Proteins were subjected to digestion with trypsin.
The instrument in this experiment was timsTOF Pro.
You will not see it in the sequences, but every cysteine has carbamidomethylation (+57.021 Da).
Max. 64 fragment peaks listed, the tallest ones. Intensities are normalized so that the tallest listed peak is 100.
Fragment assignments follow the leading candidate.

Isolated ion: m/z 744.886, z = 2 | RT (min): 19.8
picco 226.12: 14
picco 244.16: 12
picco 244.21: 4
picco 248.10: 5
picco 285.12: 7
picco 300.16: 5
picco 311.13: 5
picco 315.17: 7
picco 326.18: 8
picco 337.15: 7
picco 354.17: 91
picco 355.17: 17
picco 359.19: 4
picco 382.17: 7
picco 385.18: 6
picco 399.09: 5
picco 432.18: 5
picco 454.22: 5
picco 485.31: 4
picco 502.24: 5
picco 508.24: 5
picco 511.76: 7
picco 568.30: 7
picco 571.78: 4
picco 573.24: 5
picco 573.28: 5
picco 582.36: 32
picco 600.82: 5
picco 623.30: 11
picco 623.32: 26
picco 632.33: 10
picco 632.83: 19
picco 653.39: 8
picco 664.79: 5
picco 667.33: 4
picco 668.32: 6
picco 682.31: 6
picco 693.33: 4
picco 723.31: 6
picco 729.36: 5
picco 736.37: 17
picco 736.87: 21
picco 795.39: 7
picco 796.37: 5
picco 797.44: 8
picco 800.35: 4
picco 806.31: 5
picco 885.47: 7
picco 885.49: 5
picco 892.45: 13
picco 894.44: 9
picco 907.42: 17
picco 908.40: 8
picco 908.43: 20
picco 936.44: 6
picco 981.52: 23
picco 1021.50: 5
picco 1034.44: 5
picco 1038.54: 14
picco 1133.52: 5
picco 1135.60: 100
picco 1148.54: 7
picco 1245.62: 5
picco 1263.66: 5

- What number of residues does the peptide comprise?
  15 residues long.

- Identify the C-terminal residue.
  Lysine (K).

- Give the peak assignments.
  244.16 y2 | 485.31 y4 | 582.36 y5 | 653.39 y6 | 797.44 y8 | 981.52 y10 | 1038.54 y11 | 1135.60 y12 | 568.30 y12²⁺ | 1263.66 y13 | 632.33 y13²⁺ | 226.12 b2 | 354.17 b3 | 907.42 b10 | 1245.62 b13 | 623.32 y13-H2O²⁺ | 337.15 b3-NH3 | 326.18 a3 | 736.37 precursor-NH3²⁺ | 736.87 precursor-NH3²⁺ M+1 | 908.43 b10 M+1

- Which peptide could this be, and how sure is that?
  PQQPGPSGSAPQLPK
Assignment confidence: 0.99

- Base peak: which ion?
  m/z 1135.60 is y12: the last 12 residues (PGPSGSAPQLPK), charge 1+.

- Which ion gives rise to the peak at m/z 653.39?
  The peak at m/z 653.39 comes from y6, that is, the last 6 residues (APQLPK), charge 1+.

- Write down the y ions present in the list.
  y2, y4, y5, y6, y8, y10, y11, y12 and y13.

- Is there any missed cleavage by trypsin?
  No missed sites.